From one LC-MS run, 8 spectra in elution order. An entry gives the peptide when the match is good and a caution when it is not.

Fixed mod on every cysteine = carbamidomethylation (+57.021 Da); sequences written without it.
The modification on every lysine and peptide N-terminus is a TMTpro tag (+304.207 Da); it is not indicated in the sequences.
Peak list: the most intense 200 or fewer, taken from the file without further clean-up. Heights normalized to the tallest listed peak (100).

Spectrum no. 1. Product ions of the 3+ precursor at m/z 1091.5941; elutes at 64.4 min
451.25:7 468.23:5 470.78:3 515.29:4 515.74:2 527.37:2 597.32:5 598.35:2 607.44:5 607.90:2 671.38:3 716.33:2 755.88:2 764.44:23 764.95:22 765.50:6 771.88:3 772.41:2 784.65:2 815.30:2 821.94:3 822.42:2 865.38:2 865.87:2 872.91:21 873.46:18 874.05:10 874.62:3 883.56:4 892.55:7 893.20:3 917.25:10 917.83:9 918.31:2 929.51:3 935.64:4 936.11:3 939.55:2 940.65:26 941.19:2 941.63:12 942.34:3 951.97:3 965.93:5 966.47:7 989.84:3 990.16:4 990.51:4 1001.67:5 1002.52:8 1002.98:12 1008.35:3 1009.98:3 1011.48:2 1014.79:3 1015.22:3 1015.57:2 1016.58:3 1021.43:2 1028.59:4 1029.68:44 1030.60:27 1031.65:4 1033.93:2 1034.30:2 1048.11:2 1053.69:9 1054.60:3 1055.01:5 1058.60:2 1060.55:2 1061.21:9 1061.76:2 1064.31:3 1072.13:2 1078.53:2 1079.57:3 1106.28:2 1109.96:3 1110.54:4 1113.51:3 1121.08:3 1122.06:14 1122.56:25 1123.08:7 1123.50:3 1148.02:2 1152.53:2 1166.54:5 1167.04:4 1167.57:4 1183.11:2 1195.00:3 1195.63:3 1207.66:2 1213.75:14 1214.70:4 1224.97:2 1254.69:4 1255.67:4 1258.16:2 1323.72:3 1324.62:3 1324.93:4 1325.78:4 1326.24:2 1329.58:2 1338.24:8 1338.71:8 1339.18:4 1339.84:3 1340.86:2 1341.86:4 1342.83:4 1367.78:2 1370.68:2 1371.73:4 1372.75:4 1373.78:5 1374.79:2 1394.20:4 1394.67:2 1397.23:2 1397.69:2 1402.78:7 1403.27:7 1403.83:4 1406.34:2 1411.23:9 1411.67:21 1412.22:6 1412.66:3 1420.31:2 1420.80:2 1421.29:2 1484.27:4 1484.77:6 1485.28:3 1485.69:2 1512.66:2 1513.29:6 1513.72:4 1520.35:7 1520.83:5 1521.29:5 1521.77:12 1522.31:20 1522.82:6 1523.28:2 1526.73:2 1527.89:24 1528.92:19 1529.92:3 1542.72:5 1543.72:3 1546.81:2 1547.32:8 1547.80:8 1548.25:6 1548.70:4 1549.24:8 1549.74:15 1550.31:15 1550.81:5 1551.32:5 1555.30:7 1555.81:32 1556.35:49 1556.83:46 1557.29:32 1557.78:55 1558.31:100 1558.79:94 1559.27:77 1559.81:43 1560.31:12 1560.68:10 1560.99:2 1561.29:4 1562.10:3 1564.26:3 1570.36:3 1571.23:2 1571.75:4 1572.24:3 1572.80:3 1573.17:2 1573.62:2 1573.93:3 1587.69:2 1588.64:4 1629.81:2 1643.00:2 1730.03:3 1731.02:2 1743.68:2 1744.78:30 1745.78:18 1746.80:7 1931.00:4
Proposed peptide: YEKPQCQSDWQCLGKK as its M+1 isotope (0.80) / YEKPQCQSDWQ[Deamidated]CLGKK (0.10)
Deamidation and a 13C precursor both add about 1 Da.
Marked peaks (top candidate):
y1	451.25
b1	468.23
b2	597.32
b2+i	598.35
y7^2	764.44
b9^2	872.91
y2	883.56
y3	940.65
b3	1029.68
b3+i	1030.60
y4	1053.69
y4+i	1054.60
y13^2	1122.56
y5	1213.75
y5+i	1214.70
b5	1254.69
y14^2	1338.24
y6	1341.86
y6+i	1342.83
b15^2	1411.67
y7	1527.89
y7+i	1528.92
b7	1542.72
b7+i	1543.72
b8	1629.81
y8	1643.00
y9	1730.03
y9+i	1731.02
b9	1744.78
b9+i	1745.78
b10	1931.00

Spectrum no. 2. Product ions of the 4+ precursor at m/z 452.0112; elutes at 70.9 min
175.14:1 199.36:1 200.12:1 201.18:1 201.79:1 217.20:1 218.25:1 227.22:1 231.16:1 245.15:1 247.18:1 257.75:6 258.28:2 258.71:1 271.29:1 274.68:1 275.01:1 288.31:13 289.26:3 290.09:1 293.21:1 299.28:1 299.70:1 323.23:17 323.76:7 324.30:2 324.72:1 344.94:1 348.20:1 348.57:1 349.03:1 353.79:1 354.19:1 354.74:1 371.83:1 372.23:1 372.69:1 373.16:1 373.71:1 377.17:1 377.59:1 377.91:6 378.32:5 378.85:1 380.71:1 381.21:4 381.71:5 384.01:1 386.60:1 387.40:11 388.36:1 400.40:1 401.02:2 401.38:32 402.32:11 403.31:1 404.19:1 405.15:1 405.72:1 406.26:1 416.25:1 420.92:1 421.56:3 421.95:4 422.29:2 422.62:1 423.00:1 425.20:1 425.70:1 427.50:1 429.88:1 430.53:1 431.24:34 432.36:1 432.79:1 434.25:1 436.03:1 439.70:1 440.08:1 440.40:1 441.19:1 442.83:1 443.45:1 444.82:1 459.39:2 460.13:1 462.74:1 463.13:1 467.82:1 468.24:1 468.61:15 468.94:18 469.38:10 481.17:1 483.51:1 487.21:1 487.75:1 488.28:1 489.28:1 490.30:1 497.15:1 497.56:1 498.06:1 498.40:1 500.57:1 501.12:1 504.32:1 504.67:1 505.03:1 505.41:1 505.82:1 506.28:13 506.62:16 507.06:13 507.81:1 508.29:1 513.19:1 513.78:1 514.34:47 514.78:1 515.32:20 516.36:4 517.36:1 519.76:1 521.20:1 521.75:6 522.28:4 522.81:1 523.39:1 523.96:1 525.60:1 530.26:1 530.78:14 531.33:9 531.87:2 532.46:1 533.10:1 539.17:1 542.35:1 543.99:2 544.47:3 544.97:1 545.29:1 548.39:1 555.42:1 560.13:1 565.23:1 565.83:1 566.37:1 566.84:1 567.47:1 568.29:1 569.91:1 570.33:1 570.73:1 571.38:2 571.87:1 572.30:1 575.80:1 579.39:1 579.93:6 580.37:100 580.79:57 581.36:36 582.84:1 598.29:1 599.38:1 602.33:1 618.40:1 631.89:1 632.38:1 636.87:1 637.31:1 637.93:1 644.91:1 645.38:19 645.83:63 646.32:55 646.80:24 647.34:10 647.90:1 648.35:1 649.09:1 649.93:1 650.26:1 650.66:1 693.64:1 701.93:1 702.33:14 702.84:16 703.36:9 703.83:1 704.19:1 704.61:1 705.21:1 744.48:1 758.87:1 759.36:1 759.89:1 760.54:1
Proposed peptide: RHPDYSVMLLLR as its M+1 isotope (0.98)
Monoisotopic mass: 1803.0150 Da | Bond coverage: 5 of 11 | Residues whose order the peaks leave open: R1-S6, L11-R12
Marked peaks:
y4^2	257.75
y2	288.31
y5^2	323.23
b7^3	387.40
y3	401.38
y3+i	402.32
b8^3	431.24
b9^3	468.94
b10^3	506.62
y4	514.34
b6^2	530.78
b7^2	580.37
y5	645.38
b8^2	645.83
b9^2	702.84

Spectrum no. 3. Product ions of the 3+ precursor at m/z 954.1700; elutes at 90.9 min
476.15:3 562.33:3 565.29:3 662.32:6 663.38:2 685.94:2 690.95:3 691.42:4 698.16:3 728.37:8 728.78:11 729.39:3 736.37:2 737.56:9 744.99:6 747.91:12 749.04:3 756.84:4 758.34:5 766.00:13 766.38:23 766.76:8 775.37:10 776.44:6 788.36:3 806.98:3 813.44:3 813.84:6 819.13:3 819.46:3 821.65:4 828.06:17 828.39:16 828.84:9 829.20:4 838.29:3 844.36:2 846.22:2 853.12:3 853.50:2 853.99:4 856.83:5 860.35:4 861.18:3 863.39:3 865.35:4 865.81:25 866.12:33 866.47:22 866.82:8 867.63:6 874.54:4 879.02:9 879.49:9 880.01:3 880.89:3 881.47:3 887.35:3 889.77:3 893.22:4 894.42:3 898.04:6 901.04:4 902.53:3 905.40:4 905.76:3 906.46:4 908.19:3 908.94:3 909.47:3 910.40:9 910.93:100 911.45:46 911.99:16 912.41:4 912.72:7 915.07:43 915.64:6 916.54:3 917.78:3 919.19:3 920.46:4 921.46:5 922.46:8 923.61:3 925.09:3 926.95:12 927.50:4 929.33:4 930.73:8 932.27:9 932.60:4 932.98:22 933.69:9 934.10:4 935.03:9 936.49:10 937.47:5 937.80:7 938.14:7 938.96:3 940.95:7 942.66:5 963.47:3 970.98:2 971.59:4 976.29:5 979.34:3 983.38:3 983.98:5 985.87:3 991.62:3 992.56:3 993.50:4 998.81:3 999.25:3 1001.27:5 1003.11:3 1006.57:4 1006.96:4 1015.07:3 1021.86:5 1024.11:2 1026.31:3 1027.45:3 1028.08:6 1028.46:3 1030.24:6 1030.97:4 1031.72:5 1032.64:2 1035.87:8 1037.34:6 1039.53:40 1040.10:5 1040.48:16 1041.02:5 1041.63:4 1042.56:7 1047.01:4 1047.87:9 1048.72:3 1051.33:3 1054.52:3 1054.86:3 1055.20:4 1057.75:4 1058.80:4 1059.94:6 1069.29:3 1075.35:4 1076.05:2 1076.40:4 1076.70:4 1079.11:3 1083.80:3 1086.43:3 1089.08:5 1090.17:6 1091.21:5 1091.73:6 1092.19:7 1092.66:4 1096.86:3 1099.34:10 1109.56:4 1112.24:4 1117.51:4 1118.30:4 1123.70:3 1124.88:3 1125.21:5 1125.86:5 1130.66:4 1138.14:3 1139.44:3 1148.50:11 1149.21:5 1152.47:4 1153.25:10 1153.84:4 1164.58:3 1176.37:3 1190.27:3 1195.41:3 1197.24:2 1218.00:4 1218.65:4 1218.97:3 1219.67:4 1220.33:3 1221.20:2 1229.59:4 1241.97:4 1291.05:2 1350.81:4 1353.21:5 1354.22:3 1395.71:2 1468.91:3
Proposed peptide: unassigned

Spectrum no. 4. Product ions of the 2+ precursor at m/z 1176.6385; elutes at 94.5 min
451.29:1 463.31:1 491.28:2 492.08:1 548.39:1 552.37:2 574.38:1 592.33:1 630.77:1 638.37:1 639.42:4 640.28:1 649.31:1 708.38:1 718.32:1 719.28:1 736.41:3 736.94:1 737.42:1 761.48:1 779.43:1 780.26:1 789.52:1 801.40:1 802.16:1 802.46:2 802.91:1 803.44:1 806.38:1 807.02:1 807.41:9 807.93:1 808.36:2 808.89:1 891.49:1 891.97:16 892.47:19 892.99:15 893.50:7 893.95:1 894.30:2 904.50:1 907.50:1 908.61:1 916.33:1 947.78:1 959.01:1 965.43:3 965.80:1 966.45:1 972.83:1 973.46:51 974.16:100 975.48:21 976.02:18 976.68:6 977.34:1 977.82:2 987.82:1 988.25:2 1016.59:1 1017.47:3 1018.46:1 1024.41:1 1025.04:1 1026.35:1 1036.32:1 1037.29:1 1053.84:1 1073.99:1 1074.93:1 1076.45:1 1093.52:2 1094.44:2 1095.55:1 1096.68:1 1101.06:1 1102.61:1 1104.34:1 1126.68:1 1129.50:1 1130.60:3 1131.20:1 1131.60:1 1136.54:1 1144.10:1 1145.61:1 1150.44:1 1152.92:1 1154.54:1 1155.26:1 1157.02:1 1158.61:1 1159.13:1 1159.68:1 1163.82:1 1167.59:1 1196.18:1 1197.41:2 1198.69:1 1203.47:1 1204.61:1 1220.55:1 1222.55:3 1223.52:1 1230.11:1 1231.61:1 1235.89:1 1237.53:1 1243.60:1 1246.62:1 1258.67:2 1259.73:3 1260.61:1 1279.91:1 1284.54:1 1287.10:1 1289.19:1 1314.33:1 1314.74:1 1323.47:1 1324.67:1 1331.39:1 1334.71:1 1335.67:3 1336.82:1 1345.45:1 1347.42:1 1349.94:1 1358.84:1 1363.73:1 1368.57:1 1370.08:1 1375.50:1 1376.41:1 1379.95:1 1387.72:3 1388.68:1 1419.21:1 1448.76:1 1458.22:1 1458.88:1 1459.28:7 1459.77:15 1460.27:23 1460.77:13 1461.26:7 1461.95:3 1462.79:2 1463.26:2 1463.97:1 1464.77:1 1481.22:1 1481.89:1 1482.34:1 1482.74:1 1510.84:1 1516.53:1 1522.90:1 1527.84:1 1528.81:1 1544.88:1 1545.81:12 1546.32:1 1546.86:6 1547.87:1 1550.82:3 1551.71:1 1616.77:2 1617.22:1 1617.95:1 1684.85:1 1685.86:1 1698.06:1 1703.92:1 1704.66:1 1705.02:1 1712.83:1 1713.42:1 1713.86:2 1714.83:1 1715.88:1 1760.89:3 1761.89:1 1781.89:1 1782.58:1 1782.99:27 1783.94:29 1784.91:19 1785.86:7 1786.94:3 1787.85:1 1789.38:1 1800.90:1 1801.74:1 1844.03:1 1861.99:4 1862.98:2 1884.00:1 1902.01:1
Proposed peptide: WTGSAPILQ[Deamidated]QYYSTK (0.55) / WTGSAPILQQ[Deamidated]YYSTK (0.40)
Too few site-determining ions to place the modification firmly.
Marked peaks (top candidate):
y3	639.42
y3+i	640.28
b4	736.41
y4	802.46
b5	807.41
y5	965.43
b7	1017.47
b7+i	1018.46
b8	1130.60
y7	1222.55
y7+i	1223.52
b9	1259.73
b9+i	1260.61
y8	1335.67
y8+i	1336.82
b10	1387.72
b10+i	1388.68
y10	1545.81
b11	1550.82
b11+i	1551.71
b12	1713.86
b12+i	1714.83
y13	1760.89
y13+i	1761.89
b13-H2O	1782.99
y14	1861.99
y14+i	1862.98

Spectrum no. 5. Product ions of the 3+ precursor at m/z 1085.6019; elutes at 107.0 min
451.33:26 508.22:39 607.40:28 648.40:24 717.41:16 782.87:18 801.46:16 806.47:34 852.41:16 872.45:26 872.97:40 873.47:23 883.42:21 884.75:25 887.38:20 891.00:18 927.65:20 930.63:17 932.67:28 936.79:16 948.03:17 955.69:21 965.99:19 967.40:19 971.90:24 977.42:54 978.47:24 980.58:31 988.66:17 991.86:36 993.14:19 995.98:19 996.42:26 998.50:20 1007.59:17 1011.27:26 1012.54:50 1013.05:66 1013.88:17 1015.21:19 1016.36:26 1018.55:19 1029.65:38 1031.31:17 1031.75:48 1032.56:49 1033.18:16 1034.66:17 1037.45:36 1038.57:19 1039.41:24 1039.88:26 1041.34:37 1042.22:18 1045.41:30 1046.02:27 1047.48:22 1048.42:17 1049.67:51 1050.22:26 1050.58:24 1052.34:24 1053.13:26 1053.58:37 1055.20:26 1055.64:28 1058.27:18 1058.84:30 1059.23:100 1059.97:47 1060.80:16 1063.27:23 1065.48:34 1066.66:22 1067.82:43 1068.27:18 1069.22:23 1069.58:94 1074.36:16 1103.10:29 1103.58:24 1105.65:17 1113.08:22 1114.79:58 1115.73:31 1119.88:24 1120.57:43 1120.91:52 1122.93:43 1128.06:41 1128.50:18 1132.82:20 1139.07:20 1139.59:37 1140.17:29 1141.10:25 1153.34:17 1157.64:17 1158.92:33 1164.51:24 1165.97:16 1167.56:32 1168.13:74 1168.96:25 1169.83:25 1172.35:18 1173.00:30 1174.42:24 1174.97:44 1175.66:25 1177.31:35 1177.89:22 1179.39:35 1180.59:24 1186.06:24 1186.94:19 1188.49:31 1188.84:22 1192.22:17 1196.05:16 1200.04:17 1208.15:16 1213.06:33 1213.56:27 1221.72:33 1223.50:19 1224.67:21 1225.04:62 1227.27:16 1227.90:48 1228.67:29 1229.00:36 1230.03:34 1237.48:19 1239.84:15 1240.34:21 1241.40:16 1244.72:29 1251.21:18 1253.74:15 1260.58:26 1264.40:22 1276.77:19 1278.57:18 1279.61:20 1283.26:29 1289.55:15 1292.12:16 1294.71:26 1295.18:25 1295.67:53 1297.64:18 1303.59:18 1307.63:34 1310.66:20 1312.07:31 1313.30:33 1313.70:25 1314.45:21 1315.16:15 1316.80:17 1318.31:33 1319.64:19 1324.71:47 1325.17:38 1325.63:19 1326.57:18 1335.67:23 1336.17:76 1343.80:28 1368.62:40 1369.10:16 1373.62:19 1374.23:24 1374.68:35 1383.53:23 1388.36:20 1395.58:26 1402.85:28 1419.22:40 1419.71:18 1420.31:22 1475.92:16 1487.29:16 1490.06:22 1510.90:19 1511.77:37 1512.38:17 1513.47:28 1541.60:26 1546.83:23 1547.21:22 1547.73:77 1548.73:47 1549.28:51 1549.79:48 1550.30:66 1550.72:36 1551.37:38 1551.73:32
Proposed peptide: ITFPVDFVTADKFDENAQVGK as its M+1 isotope (0.25) / ITFPVDFVTADKFDEN[Deamidated]AQVGK (0.10)
Deamidation and a 13C precursor both add about 1 Da.
Marked peaks (top candidate):
y1	451.33
y2	508.22
y3	607.40
y5	806.47
y10^2	872.97
b6	977.42
b6+i	978.47
y7	1049.67
y14^2	1065.48
b14^2	1103.10
y15^2	1139.59
y8	1164.51
b15^2	1168.13
b16^2	1225.04
y18^2 or y9-NH3	1294.71
b9	1324.71
y19^2	1368.62
y20^2	1419.22
b11	1510.90

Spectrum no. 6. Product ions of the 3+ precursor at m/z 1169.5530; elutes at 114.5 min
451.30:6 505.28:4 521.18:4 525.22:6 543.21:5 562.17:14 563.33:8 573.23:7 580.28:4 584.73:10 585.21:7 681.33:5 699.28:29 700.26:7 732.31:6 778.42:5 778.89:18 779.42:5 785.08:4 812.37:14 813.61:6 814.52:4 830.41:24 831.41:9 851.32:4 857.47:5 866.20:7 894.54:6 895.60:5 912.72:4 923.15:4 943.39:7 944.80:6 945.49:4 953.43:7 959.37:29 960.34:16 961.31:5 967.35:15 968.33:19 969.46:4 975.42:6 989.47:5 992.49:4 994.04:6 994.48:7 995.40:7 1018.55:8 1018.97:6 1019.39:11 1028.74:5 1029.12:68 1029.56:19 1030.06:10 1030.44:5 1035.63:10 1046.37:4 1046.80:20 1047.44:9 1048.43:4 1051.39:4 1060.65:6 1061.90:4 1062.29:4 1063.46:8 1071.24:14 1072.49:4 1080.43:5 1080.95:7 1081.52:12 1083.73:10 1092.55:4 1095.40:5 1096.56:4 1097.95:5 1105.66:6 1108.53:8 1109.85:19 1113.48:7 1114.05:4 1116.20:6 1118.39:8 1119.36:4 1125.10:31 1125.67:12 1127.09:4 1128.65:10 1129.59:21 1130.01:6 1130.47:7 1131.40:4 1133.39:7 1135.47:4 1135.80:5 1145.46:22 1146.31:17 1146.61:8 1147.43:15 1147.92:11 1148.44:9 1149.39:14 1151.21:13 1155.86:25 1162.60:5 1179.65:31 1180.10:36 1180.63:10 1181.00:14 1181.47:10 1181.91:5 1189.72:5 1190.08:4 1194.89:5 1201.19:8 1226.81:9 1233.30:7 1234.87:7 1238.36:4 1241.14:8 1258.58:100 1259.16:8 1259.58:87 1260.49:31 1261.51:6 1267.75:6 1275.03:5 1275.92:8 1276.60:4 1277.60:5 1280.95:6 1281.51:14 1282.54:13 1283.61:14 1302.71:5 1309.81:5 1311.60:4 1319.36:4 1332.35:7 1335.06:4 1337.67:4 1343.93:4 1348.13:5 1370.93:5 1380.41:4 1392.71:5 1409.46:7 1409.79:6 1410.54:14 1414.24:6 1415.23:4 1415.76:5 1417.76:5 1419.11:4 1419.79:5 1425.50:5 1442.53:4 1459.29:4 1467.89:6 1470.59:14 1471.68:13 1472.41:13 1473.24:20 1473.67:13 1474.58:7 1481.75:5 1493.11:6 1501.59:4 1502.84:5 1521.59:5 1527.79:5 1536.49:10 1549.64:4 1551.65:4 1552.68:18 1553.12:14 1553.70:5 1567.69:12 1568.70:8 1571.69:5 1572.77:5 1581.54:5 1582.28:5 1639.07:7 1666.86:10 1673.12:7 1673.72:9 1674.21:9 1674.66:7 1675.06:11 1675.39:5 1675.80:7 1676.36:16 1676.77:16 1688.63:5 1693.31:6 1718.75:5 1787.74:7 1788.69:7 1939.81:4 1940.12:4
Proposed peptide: MCSEFWLPDTFGYSAQ[Deamidated]LPQIMHGCGIR (0.80) / MCSEFWLPDTFGYSAQLPQIMHGCGIR as its M+1 isotope (0.10)
Deamidation and a 13C precursor both add about 1 Da.
Marked peaks (top candidate):
y4	505.28
y5	562.17
y10^2	584.73
y6-H2O	681.33
y6	699.28
y6+i	700.26
b4	812.37
y7	830.41
y7+i	831.41
y8	943.39
b5	959.37
b5+i	960.34
y17^2	968.33
y20^2	1125.10
b6	1145.46
b6+i	1146.31
y21^2	1181.47
b7	1258.58
y11	1281.51
y23^2	1348.13
y12	1410.54
b9	1470.59
b9+i	1471.68
b22^2	1473.24
y13	1481.75
y26^2	1536.49
b10	1571.69
b26^2	1666.86
b11	1718.75

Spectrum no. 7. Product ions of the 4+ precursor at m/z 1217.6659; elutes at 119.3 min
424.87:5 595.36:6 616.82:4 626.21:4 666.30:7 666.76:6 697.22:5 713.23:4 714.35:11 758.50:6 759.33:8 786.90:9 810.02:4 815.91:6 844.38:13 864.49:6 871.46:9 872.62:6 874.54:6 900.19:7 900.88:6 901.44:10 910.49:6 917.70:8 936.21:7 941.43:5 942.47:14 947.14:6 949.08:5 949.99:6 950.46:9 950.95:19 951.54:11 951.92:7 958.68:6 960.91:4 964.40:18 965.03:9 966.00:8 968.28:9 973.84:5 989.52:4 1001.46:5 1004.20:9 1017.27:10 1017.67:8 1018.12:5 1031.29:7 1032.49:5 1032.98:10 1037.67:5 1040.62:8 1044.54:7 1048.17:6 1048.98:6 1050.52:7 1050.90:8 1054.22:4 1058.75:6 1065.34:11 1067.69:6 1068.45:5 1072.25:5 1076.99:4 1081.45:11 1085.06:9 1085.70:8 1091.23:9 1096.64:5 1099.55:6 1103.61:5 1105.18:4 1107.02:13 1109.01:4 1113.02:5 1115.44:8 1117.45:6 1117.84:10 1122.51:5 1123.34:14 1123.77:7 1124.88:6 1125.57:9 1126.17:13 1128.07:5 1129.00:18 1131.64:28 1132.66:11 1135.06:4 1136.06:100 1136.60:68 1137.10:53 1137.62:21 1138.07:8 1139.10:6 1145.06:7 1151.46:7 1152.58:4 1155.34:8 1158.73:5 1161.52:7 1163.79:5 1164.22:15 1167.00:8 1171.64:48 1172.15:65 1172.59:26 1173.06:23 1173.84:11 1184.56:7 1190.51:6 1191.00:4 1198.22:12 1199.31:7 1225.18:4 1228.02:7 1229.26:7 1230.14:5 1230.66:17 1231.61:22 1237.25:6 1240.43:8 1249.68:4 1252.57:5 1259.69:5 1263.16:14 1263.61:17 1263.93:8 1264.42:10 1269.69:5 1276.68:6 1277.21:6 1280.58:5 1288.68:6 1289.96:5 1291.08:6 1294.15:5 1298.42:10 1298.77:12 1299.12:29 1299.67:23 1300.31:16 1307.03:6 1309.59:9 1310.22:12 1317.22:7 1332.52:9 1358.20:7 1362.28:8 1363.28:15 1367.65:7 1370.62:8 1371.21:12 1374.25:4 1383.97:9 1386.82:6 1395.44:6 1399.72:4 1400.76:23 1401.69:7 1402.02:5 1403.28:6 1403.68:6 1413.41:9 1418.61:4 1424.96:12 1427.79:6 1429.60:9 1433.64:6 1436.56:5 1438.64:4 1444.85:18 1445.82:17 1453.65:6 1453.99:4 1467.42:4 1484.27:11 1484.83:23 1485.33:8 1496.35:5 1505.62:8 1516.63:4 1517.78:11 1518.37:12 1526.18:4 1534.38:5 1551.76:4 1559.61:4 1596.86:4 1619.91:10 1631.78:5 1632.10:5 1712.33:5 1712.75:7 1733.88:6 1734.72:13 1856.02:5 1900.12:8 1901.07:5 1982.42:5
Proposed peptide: AIAANEADAVTLDAGLVYDAYLAPNNLKPVVAEFYGSK as its M+1 isotope (0.35) / AIAANEADAVTLDAGLVYDAYLAPN[Deamidated]NLKPVVAEFYGSK (0.05) / AIAANEADAVTLDAGLVYDAYLAPNN[Deamidated]LKPVVAEFYGSK (0.05)
Marked peaks (top candidate):
y3	595.36
y4	758.50
b6	874.54
b20^2	1125.57
b9	1131.64
b9+i	1132.66
y15^2	1136.60
y16^2	1172.15
b10	1230.66
b22^2	1263.16
b23^2	1299.12
y10	1400.76
y10+i	1401.69
b12	1444.85
b12+i	1445.82
y21^2	1484.27
b27^2	1517.78
b17	1900.12
b17+i	1901.07

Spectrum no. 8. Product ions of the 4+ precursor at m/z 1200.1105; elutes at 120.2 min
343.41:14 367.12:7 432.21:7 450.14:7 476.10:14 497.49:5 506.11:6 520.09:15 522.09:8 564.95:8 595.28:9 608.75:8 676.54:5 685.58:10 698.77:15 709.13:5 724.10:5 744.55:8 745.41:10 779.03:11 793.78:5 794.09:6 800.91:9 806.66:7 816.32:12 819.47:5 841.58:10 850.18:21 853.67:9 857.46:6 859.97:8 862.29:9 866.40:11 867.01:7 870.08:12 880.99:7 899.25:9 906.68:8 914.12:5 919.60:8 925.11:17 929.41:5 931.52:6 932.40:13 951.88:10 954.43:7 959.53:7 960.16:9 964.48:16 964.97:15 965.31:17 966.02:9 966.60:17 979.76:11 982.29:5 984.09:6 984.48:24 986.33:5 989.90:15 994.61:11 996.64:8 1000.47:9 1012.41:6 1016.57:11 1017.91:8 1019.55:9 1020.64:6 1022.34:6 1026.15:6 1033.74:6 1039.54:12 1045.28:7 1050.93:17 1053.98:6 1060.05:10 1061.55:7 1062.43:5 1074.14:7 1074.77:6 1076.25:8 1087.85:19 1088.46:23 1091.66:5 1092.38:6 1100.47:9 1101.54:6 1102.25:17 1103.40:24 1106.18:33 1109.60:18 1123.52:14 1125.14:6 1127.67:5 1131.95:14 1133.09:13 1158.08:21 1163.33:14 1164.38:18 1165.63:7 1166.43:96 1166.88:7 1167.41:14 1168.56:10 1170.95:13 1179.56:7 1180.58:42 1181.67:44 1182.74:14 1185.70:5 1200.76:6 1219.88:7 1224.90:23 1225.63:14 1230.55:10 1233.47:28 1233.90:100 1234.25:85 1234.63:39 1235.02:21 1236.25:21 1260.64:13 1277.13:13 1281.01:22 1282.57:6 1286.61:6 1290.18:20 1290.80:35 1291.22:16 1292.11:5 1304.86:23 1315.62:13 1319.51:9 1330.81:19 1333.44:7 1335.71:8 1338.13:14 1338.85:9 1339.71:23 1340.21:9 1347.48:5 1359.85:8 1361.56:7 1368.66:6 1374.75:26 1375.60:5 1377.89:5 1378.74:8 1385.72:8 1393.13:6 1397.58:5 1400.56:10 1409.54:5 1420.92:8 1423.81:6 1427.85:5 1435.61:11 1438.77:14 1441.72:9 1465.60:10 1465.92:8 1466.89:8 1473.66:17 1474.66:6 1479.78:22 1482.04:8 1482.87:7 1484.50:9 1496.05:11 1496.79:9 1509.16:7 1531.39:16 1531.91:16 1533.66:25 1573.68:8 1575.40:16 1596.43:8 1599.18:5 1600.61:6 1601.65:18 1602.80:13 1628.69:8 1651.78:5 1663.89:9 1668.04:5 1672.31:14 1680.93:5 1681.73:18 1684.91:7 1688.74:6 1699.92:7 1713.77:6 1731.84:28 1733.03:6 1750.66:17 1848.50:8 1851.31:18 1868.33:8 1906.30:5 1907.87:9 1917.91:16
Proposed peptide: SQSFVGEIGDLYMWNSVLPPEEILSAYQGTPVPANILDWR as its M+1 isotope (0.85)
Monoisotopic mass: 4795.4168 Da | Bond coverage: 12 of 39 | Residues whose order the peaks leave open: S1-E7, I8-M13, N15-S16, P19-Y27, G29-T30, P31-V32, P33-A34, N35-L37, D38-R40
Marked peaks:
y3	476.10
y6	816.32
y8	984.48
b7	1039.54
b18^2	1166.43
y10	1180.58
a9	1181.67
y22^2	1233.90
y23^2	1290.18
y12	1338.85
y24^2	1339.71
y13	1466.89
b13-H2O	1713.77
b13	1731.84
b13+i	1733.03
b14	1917.91

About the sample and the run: The sample comes from Macaca mulatta. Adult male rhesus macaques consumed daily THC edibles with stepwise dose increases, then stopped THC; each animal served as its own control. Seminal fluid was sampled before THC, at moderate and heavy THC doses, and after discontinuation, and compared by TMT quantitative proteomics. Seminal fluid proteins digested on S-Trap micro with trypsin, labelled with TMTpro 18-plex in two plexes with pooled references; 2D reversed-phase fractionation (20 fractions), 140-min LC, Orbitrap Fusion SPS-MS3. Sample details: run type: fraction series; material: seminal fluid; mixed conditions: pre-THC, moderate THC, heavy THC and post-discontinuation samples plus pooled reference. The digesting enzyme was trypsin. Spectrometer: Orbitrap Fusion. Expect fragment mass errors of up to 0.5 m/z.